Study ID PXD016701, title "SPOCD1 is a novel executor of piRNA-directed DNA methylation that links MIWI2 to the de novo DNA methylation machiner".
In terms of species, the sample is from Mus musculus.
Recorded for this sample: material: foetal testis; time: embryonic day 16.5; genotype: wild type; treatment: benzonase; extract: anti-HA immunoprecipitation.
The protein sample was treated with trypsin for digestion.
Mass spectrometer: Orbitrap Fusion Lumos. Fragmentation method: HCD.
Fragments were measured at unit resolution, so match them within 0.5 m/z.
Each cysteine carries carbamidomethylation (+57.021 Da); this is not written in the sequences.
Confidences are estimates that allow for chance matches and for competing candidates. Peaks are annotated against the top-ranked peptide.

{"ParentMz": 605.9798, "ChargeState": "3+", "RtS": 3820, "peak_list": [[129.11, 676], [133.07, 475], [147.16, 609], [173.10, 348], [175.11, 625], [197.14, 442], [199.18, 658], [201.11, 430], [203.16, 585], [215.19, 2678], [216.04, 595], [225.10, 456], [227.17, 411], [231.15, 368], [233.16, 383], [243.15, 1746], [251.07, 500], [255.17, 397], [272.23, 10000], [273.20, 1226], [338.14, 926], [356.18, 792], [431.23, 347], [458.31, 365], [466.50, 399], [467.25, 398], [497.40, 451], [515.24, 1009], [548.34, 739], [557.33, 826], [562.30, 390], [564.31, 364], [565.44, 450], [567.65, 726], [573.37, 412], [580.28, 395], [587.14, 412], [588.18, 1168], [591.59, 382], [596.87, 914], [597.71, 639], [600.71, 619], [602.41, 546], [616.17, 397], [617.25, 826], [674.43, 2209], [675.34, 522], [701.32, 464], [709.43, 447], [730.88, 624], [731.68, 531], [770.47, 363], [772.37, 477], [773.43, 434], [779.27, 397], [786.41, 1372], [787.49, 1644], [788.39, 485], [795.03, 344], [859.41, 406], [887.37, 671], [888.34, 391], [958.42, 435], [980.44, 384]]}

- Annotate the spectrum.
  y1+ at 175.11, a2+ at 215.19, b2-H2O+ at 225.10, b2+ at 243.15, y2-NH3+ at 255.17, y2+ at 272.23, b3-H2O+ or y10-H2O+++ at 338.14, b3+ at 356.18, y4+ at 515.24, b11++ at 564.31, y5+ at 602.41, y13++ at 674.43, y14++ at 730.88, y7+ at 786.41, b7+ or y15++ at 787.49, y8+ at 887.37, y8+ 13C at 888.34, y9+ at 958.42

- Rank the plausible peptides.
  EILLGCTAATPSSKDPR (0.99)

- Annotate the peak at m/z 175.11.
  Identity of m/z 175.11: y1+ - the last residue (R), charge 1+.

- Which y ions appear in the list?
  y1, y2, y4, y5, y7, y8, y9, y13 and y14.

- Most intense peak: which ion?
  The peak at m/z 272.23 is assigned to y2+, which represents the last 2 residues (PR), charge 1+.